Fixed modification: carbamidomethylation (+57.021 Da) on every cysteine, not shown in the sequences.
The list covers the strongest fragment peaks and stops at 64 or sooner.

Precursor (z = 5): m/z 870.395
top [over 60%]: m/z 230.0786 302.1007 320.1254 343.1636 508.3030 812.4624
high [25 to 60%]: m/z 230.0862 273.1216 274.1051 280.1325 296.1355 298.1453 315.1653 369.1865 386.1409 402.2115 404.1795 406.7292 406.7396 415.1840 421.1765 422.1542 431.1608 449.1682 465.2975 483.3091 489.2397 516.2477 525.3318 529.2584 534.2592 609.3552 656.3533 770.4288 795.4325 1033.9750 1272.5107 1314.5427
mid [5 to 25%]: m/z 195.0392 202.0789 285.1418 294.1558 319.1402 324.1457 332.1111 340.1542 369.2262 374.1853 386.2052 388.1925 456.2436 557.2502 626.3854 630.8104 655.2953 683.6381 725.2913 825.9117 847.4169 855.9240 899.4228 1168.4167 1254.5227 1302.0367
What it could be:
1. DNLLFGDEIITNGFHSCESDEEDRASHASSSDWTPRPR, 0.60
2. something else, 0.40
Neutral mass: 4346.939 Da
Interpreted peaks:
202.0789 → a2
230.0786 → b2
273.1216 → internal TNG
296.1355 → internal ASH
302.1007 → internal GDE
315.1653 → a3
319.1402 → internal NGF
320.1254 → internal FGD
332.1111 → internal ESD
343.1636 → b3
386.2052 → internal ITNG
406.7292 → y6²⁺
415.1840 → internal GDEI
449.1682 → internal FGDE
456.2436 → b4
508.3030 → y4-NH3
525.3318 → y4
609.3552 → y5-NH3
626.3854 → y5
795.4325 → y6-NH3
812.4624 → y6
847.4169 → y15-NH3²⁺
855.9240 → y15²⁺
1033.9750 → y18-NH3²⁺

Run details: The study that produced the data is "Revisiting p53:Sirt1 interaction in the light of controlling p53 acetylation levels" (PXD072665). Source species: Homo sapiens. The study examines how the deacetylase Sirt1 binds and deacetylates the tumor suppressor p53, using recombinant proteins expressed in E. coli. Acetylated and non-acetylated p53 variants (monomeric, dimeric, tetrameric) were incubated with Sirt1 and analysed by native MS, time-resolved deacetylation LC-MS and DSBU cross-linking MS. Recorded for this sample: material: recombinant Sirt1; treatment: DSBU cross-linking; extract: AspN and trypsin digest. The sample was digested using trypsin.